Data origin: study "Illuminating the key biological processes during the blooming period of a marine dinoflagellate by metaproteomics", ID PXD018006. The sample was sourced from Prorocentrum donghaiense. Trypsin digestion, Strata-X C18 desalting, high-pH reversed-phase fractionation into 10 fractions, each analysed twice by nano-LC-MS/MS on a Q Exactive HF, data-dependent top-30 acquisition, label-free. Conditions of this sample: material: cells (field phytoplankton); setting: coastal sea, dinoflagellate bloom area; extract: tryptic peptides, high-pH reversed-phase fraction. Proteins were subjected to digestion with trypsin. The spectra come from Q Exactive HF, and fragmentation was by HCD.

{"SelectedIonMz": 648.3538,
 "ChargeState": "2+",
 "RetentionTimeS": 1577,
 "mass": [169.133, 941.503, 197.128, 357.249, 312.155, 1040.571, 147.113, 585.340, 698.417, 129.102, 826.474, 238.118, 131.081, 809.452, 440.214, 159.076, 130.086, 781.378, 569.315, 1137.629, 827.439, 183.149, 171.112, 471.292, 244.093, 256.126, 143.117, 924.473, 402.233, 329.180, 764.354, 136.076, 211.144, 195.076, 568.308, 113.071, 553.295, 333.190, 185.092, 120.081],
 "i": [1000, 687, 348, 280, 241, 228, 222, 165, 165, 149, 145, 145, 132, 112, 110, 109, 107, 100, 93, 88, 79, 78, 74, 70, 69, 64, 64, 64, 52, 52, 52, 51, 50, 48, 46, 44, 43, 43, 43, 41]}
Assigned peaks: [(147.113, "y1+"), (357.249, "y3+"), (471.292, "y4+"), (585.340, "y5+"), (698.417, "y6+"), (826.474, "y7+"), (941.503, "y8+"), (1040.571, "y9+"), (1137.629, "y10+"), (569.315, "y10++"), (159.076, "b2+"), (256.126, "b3+"), (129.102, "y1-H2O+"), (130.086, "y1-NH3+"), (568.308, "y5-NH3+"), (809.452, "y7-NH3+"), (924.473, "y8-NH3+"), (238.118, "b3-H2O+"), (131.081, "a2+"), (169.133, "int PV-CO"), (183.149, "int PI-CO"), (185.092, "int SP"), (197.128, "int PV"), (211.144, "int PI"), (244.093, "int DQ"), (312.155, "int PVD"), (440.214, "int PVDQ"), (553.295, "int PVDQI")]
Candidates:
* ASPVDQINNPIK (almost certain, 99%)
Monoisotopic mass: 1294.6881 Da; Precursor error: +3.8 ppm; Share of listed intensity explained: 88%; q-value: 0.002; Neutral mass: 1294.693 Da; Order not fixed by the main ion series: A1-S2, P10-I11